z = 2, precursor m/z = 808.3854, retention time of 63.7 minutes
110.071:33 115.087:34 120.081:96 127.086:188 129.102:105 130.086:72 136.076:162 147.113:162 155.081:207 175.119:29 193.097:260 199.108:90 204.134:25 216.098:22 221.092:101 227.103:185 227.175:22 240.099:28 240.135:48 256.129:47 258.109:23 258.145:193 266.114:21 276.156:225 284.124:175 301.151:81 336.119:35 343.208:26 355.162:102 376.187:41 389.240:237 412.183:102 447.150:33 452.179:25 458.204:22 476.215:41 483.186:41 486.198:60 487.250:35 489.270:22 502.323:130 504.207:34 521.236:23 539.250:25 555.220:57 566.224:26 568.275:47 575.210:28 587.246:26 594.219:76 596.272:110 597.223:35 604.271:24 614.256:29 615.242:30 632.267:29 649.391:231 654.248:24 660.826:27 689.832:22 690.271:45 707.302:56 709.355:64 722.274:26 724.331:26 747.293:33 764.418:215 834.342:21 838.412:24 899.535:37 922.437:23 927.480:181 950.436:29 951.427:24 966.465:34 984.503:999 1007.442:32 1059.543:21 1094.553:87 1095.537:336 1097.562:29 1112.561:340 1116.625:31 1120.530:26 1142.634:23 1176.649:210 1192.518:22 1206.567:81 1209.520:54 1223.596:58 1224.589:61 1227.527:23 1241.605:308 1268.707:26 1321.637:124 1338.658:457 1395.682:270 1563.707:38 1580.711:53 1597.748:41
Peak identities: 120.081: immonium F; 127.086: int(GP-CO); 129.102: y1-H2O; 130.086: y1-NH3; 136.076: immonium Y; 147.113: y1; 155.081: int(GP); 193.097: a2; 199.108: int(PE-CO); 221.092: b2; 227.103: int(PE); 227.175: int(LI); 240.099: int(EQ-H2O); 258.109: int(EQ); 258.145: y2-H2O; 266.114: int(GPE-H2O); 276.156: y2; 284.124: int(GPE); 336.119: int(GYD); 355.162: int(PEQ); 376.187: int(DFL); 389.240: y3; 412.183: int(GPEQ); 476.215: a5; 483.186: int(GYDF); 486.198: b5-H2O; 489.270: int(DFLI); 502.323: y4; 504.207: b5; 539.250: int(YDFL); 604.271: a6; 614.256: b6-H2O; 615.242: b6-NH3; 632.267: b6; 649.391: y5; 660.826: y11-H2O++; 689.832: y12-NH3++; 690.271: int(PEQGYD); 764.418: y6; 834.342: b8-H2O; 927.480: y7; 984.503: y8; 1094.553: y9-H2O; 1095.537: y9-NH3; 1112.561: y9; 1209.520: b11-H2O; 1223.596: y10-H2O; 1224.589: y10-H2O isotope; 1227.527: b11; 1241.605: y10; 1321.637: y11-NH3; 1338.658: y11; 1395.682: y12
Proposed peptides:
1. GYGPEQGYDFLIEK (firm)
Elemental formula: C75H106N16O24
Mass error: -0.2 ppm
Share of listed intensity explained: 79%
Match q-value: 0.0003

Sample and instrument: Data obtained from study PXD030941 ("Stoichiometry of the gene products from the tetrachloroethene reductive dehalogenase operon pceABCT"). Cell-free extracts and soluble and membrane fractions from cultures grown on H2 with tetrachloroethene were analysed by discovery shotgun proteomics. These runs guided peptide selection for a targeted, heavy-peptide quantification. The sample was digested using trypsin. Tandem mass spectra were obtained on Orbitrap Exploris 480.